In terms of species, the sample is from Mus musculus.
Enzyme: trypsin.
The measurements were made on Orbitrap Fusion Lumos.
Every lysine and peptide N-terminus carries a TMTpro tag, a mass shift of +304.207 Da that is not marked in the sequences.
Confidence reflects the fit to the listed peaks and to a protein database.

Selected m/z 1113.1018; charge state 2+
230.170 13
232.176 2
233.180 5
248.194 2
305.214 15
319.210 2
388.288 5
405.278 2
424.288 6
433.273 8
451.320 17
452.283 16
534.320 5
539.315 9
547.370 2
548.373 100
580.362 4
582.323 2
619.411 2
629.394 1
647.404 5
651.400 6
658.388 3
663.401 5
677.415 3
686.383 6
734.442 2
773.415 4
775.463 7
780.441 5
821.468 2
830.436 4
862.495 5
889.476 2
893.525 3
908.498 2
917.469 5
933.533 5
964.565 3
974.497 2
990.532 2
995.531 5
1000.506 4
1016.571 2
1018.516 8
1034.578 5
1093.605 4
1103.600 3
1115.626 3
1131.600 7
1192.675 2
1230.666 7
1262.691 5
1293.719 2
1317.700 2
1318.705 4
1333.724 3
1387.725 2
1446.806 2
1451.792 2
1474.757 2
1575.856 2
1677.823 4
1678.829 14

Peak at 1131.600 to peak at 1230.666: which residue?
That is a gap of 99.066, so it matches valine (V) (residue mass 99.068).

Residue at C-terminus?
Lysine (K)

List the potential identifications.
1. FSFSGSTLVSSSADPK [0.99]

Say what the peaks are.
y1 (451.320), y2 (548.373), y3 (663.401), y4 (734.442), y5 (821.468), y6 (908.498), y7 (995.531), b1 (452.283), b2 (539.315), b3 (686.383), b4 (773.415), b5 (830.436), b6 (917.469), b7 (1018.516), b8 (1131.600), b9 (1230.666), b10 (1317.700), b14 (1677.823), b7-H2O (1000.506), a1 (424.288), a3 (658.388), a6 (889.476), a8 (1103.600), intact tag (305.214)

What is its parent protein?
Neutral alpha-glucosidase AB (Ganab, Q8BHN3), residues 865 to 880.